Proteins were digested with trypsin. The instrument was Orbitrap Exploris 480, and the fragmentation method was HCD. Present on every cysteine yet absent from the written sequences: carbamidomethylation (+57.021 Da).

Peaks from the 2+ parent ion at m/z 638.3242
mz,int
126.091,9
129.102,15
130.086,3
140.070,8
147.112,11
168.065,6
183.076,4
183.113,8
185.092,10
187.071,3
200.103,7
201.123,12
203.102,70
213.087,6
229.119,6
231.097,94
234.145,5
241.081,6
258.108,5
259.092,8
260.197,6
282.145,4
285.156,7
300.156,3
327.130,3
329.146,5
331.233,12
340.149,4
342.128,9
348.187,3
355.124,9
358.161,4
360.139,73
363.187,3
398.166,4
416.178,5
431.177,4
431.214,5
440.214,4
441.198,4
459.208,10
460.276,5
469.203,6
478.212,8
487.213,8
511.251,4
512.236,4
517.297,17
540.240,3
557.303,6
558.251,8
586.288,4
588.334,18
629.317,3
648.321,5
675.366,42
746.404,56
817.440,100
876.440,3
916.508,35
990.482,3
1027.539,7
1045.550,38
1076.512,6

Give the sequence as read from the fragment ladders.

Precursor m/z 638.3242, charge 2+, neutral mass 1274.634 Da.

y-ion series, C-terminus onward, starting at 19.018 (water plus a proton):
y1 147.112: +128.094 = K
y2 260.197: +113.085 = L/I
y3 331.233: +71.036 = A
y4 460.276: +129.043 = E
y5 517.297: +57.021 = G
y6 588.334: +71.037 = A
y7 675.366: +87.032 = S
y8 746.404: +71.038 = A
y9 817.440: +71.036 = A
y10 916.508: +99.068 = V
y11 1045.550: +129.042 = E
Going from the last y ion to the whole peptide (MH+): 230.09 = a mass that would fit E + T, or M + V

b ladder as read from the N-terminus, with a proton (1.007) as the base:
b2 231.097: +230.090 = a mass that would fit E + T, or M + V
b3 360.139: +129.042 = E
b4 459.208: +99.069 = V

Result: (230.090 Da)EVAASAGEALK, incomplete where a mass is shown. I and L are not distinguished.

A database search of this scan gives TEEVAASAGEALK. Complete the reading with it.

- TE: calculated 230.090, observed 230.090
Whole peptide: calculated 1274.635 Da, measured 1274.634.

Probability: 0.99
Assignments: 129.102 is y1-H2O; 130.086 is y1-NH3; 147.112 is y1; 187.071 is int(GE); 201.123 is int(EV-CO); 203.102 is a2; 213.087 is b2-H2O; 229.119 is int(EV); 231.097 is b2; 241.081 is int(EE-H2O); 258.108 is int(AGE); 259.092 is int(EE); 260.197 is y2; 282.145 is int(EVA-H2O); 300.156 is int(EVA); 329.146 is int(AGEA); 331.233 is y3; 340.149 is int(EEV-H2O); 342.128 is b3-H2O; 358.161 is int(EEV); 360.139 is b3; 431.214 is a4; 441.198 is b4-H2O; 459.208 is b4; 460.276 is y4; 512.236 is b5-H2O; 517.297 is y5; 588.334 is y6; 629.317 is p-H2O²⁺; 675.366 is y7; 746.404 is y8; 817.440 is y9; 916.508 is y10; 1027.539 is y11-H2O; 1045.550 is y11